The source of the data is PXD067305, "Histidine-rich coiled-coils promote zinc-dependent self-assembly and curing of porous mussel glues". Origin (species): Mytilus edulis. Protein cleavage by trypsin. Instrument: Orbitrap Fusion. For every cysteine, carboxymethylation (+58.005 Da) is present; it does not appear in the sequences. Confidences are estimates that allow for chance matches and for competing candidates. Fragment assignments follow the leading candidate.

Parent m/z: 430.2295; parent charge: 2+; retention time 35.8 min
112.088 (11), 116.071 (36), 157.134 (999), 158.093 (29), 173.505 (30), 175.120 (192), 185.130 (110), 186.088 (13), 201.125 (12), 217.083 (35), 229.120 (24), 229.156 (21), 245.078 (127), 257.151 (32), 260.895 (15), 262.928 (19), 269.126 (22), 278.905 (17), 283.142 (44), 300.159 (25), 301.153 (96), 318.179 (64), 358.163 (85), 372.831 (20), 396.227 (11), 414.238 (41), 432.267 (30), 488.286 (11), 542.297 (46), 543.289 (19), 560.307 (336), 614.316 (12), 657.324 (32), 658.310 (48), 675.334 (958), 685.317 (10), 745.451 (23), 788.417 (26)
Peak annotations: y3 +NGK 318.179; y5 +E[+14.0157]V 560.307; y6 +D 675.334; y7 +L 788.417; b2 +AL 185.130; b3 +D 300.159; y3-NH3 301.153; y5-H2O 542.297; y6-H2O 657.324; y6-NH3 658.310; a2 157.134; LD-CO internal 201.125; LD internal 229.120; DE[+14.0157]V internal 358.163
Peptide call: ALDE[+14.0157]VNGK (0.85)
PTMs: methylation on E4; Chemical formula: C36H62N10O14; Error: -0.3 ppm; Matched intensity: 78%; Bond coverage: 4 of 7; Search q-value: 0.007; Order not fixed by the main ion series: E4-V5, N6-K8